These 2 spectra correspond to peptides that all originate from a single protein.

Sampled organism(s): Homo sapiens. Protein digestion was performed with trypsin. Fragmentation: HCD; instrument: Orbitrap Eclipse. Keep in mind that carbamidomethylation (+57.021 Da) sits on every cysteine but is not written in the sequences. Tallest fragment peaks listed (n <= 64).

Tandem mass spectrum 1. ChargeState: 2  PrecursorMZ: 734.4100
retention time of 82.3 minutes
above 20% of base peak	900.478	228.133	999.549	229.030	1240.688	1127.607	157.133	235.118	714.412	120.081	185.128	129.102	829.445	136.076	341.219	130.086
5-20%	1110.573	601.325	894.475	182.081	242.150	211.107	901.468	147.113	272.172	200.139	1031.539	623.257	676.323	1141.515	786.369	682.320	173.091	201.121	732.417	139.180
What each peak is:
200.139  a2
201.121  internal LS
211.107  b2-NH3
228.133  b2
242.150  internal QI
272.172  y2
341.219  b3
601.325  y5
714.412  y6
829.445  y7
900.478  y8
999.549  y9
1110.573  y10-NH3
1127.607  y10
1240.688  y11
Candidate sequences:
1. VQIQVADLSEIPR (prob. 0.99)

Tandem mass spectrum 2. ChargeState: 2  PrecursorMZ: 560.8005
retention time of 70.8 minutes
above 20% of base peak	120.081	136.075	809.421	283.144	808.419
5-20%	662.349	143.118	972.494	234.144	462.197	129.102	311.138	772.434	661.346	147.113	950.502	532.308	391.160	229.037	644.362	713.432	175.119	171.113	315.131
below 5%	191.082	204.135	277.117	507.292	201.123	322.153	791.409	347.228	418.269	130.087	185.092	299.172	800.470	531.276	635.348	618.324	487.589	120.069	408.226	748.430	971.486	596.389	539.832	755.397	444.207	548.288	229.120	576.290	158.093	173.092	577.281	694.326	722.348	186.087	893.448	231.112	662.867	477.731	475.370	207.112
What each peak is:
120.081  Imm-F
129.102  y1-H2O
130.087  y1-NH3
143.118  a2
147.113  y1
171.113  b2
204.135  y2
408.226  y4
444.207  internal SDLQ
507.292  y5
618.324  y6-NH3
635.348  y6
748.430  y7
950.502  y9
Candidate sequences:
1. GLSDLQVGFGK (prob. 0.99)
Likely interfering peptide: FYFENALSK [z=2] - y2 234.144, b2 311.138, y3 347.228, y4 418.269, y5 532.308, y7 808.419, y8 971.486

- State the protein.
  Histone-lysine N-methyltransferase NSD3 (NSD3, Q9BZ95).

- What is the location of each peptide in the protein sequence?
  GLSDLQVGFGK (657-667), VQIQVADLSEIPR (1085-1097).

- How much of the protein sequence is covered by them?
  24 of the 1437 residues, or 2%.